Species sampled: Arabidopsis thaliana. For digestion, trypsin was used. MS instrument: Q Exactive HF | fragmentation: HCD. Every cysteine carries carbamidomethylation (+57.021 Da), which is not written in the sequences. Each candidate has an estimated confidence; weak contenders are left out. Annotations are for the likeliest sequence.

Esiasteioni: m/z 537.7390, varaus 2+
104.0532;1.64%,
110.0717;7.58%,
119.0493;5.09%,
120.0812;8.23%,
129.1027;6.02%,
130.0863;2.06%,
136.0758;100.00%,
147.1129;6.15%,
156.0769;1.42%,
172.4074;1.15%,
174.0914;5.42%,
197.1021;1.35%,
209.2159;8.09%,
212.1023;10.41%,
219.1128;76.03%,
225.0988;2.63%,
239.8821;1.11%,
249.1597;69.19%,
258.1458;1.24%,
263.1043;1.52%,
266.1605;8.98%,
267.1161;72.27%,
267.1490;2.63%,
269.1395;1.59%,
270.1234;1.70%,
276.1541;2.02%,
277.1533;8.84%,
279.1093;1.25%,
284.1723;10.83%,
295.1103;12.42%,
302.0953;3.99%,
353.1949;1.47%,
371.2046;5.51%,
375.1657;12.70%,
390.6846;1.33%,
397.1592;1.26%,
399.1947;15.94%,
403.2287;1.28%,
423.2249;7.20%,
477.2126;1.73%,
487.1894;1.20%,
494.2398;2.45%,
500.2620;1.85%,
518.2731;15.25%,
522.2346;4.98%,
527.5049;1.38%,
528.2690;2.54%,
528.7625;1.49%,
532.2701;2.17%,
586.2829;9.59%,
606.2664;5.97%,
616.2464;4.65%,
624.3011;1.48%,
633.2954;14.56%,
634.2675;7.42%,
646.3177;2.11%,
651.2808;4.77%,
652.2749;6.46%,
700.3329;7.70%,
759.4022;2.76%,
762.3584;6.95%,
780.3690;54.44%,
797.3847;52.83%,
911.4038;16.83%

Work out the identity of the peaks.
y1 +K 147.11
y2 +H 284.17
y3 +S 371.20
y4 +F 518.27
y5 +D 633.30
y6 +F 780.37
y6^2+ 390.68
y7 +M 911.40
b2 +YM 295.11
y1-H2O 129.10
y1-NH3 130.09
y2-H2O 266.16
y2-NH3 267.15
y3-H2O 353.19
y4-H2O 500.26
y6-H2O 762.36
a2 267.12
SH-CO internal 197.10
SH internal 225.10
FD internal 263.10
imm M 104.05
imm H 110.07
imm F 120.08
imm Y 136.08

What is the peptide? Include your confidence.
YMFDFSHK (99%)

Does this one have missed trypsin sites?
Zero missed sites.

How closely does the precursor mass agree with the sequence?
Compared with the calculated m/z (537.7393), the error amounts to -0.6 ppm.

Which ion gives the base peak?
Ion: imm Y. m/z: 136.0758. Corresponds to the immonium ion of tyrosine.

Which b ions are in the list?
b2.